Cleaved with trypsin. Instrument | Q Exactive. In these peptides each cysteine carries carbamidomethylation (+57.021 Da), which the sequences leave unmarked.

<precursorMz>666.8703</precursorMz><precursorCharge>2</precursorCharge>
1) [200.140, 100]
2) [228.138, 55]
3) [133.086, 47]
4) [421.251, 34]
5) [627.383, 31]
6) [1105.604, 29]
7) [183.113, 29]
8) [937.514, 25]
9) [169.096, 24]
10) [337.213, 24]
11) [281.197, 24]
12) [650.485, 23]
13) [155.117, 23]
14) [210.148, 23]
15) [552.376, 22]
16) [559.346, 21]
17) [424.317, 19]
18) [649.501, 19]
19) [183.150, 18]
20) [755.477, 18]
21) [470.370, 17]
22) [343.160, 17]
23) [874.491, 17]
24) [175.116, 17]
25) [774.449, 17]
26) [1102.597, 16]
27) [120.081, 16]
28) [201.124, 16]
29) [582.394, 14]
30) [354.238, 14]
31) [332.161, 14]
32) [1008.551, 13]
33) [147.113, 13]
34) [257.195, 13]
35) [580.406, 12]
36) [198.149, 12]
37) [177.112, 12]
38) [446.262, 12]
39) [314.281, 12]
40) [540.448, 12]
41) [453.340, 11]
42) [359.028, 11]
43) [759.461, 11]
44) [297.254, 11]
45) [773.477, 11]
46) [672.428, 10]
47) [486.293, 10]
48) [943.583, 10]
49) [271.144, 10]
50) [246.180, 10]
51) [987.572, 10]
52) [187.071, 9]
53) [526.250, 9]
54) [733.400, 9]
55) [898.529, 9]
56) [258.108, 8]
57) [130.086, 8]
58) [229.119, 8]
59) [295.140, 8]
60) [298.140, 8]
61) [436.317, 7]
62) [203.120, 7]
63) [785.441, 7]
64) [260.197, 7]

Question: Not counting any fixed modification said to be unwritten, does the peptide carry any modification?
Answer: None to report.

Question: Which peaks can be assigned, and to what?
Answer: [(175.116, "y1 +R"), (627.383, "y5"), (774.449, "y6 +F"), (937.514, "y7 +Y"), (1008.551, "y8 +A"), (1105.604, "y9 +P"), (200.140, "a2"), (332.161, "internal-PAY"), (120.081, "F immonium")]

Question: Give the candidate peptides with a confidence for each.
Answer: NLPAYFPLLER
Confidence: 0.99
Probably mixed in: NLDLDSIIAEVK [z=2] - y1 147.113, y2 246.180, b3 343.160, y4 446.262, y5 559.346, y6 672.428, y7 759.461, y8 874.491, y9 987.572, y10 1102.597